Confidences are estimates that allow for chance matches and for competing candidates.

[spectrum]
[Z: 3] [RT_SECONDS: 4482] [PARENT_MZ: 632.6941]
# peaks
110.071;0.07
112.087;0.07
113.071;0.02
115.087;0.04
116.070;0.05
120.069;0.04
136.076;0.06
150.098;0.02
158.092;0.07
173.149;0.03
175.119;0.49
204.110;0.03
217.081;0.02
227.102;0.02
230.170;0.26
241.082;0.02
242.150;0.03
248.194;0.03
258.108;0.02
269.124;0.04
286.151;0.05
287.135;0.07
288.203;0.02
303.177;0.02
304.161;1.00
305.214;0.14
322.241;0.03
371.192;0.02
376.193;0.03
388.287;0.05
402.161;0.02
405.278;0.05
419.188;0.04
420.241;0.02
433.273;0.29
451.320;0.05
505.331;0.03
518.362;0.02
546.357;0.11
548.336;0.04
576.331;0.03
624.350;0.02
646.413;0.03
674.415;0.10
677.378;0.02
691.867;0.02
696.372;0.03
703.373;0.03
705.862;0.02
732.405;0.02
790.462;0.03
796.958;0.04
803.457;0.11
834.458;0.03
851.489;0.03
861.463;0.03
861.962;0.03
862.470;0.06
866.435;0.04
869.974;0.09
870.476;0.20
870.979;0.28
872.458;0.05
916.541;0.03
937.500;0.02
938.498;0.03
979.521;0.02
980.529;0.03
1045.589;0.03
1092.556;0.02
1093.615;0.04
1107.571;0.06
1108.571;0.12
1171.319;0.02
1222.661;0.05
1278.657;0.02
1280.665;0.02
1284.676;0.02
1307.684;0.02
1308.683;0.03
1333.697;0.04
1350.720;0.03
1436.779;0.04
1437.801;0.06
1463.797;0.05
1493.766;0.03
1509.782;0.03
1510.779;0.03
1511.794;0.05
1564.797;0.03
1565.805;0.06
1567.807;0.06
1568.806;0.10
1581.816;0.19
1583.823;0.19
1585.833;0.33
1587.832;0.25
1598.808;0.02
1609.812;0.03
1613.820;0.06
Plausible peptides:
* [TMTpro]-QLQELEK[TMTpro]DER, 99%
Modifications: a TMTpro tag on the N-terminus and a TMTpro tag on K7; Formula: C69[13C]14H140N18[15N]4O27; Calculated mass: 1895.0609 Da; Share of listed intensity explained: 45%; Bonds covered: 9 of 9; Source protein: E3 ubiquitin-protein ligase TRIM21 (TRIM21, P19474); Residues: 196-205; Residues whose order the peaks leave open: none
Ion assignments:
  112.087 immonium R-17
  158.092 y1-17
  175.119 y1
  242.150 internal-LQ
  258.108 internal-QE
  286.151 y2-18
  287.135 y2-17
  304.161 y2
  305.214 intact tag
  371.192 internal-LQE
  402.161 y3-17
  405.278 a1
  419.188 y3
  433.273 b1
  518.362 a2
  546.357 b2
  548.336 internal-K[TMTpro]D
  674.415 b3
  677.378 internal-EK[TMTpro]D
  732.405 y9^2
  790.462 internal-LEK[TMTpro]D
  796.958 b8^2
  803.457 b4
  834.458 y4-17
  851.489 y4
  916.541 b5
  980.529 y5
  1045.589 b6
  1093.615 y6
  1222.661 y7
  1333.697 y8-17
  1350.720 y8
  1463.797 y9

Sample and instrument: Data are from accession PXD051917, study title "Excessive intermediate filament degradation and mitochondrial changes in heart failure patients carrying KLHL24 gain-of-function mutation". The sample material stems from Homo sapiens. Peptides were produced with trypsin as the protease. The fragmentation method was HCD, and the measurements were made on Orbitrap Exploris 480.